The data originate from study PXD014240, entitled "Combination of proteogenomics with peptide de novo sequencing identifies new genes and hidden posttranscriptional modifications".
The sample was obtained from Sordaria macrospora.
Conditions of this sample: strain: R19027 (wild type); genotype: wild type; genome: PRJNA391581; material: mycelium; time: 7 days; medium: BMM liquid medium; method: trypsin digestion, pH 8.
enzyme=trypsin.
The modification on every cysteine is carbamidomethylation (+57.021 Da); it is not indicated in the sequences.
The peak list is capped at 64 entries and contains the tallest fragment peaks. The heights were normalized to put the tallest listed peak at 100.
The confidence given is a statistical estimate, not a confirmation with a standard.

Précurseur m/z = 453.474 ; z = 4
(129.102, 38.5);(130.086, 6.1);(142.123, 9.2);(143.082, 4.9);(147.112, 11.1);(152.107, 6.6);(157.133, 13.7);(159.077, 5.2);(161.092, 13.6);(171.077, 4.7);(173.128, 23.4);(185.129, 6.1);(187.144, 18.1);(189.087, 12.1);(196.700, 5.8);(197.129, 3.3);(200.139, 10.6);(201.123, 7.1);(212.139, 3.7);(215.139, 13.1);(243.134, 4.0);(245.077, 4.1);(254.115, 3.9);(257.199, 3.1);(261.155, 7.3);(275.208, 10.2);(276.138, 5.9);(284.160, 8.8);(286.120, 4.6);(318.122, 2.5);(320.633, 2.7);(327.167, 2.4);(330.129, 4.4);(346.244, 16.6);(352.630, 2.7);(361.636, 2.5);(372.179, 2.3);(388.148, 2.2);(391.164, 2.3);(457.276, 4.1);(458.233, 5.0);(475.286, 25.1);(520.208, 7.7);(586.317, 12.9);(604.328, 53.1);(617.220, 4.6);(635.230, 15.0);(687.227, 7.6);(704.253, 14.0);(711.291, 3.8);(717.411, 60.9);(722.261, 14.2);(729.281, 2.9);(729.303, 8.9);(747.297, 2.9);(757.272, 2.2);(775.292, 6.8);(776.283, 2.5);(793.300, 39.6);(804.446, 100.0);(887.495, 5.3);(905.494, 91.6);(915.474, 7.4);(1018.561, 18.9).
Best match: M[+15.9949]KDEDSALTSLEEAKK (0.99)
Formula: C74H127N19O31S; Calculated monoisotopic mass: 1809.8666 Da; Explained intensity: 90%; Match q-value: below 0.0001; Taxon: Sordaria macrospora; Observed mass: 1809.867 Da; Residues the ladder does not order: M1-K2
Labelled peaks:
(129.102, 38.5) y1-H2O;(130.086, 6.1) y1-NH3;(142.123, 9.2) n/a;(143.082, 4.9) n/a;(147.112, 11.1) y1;(152.107, 6.6) n/a;(157.133, 13.7) internal-AL-CO;(159.077, 5.2) internal-SA;(161.092, 13.6) internal-TS-CO;(171.077, 4.7) internal-TS-H2O;(173.128, 23.4) internal-SL-CO;(185.129, 6.1) internal-AL;(187.144, 18.1) internal-LT-CO;(189.087, 12.1) internal-TS;(196.700, 5.8) n/a;(197.129, 3.3) internal-LT-H2O;(200.139, 10.6) internal-AK;(201.123, 7.1) internal-SL;(212.139, 3.7) b2-CH4SO;(215.139, 13.1) internal-LT;(243.134, 4.0) internal-LE;(245.077, 4.1) internal-DE;(254.115, 3.9) n/a;(257.199, 3.1) y2-H2O;(261.155, 7.3) n/a;(275.208, 10.2) y2;(276.138, 5.9) b2;(284.160, 8.8) n/a;(286.120, 4.6) n/a;(318.122, 2.5) b5^2;(320.633, 2.7) n/a;(327.167, 2.4) b3-CH4SO;(330.129, 4.4) internal-EEA;(346.244, 16.6) y3;(352.630, 2.7) b6-H2O^2;(361.636, 2.5) b6^2;(372.179, 2.3) internal-LEE;(388.148, 2.2) b7-H2O^2;(391.164, 2.3) b3;(457.276, 4.1) y4-H2O;(458.233, 5.0) n/a;(475.286, 25.1) y4;(520.208, 7.7) b4;(586.317, 12.9) y5-H2O;(604.328, 53.1) y5;(617.220, 4.6) b5-H2O;(635.230, 15.0) b5;(687.227, 7.6) n/a;(704.253, 14.0) b6-H2O;(711.291, 3.8) n/a;(717.411, 60.9) y6;(722.261, 14.2) b6;(729.281, 2.9) n/a;(729.303, 8.9) b7-CH4SO;(747.297, 2.9) n/a;(757.272, 2.2) n/a;(775.292, 6.8) b7-H2O;(776.283, 2.5) b7-NH3;(793.300, 39.6) b7;(804.446, 100.0) y7;(887.495, 5.3) y8-H2O;(905.494, 91.6) y8;(915.474, 7.4) n/a;(1018.561, 18.9) y9.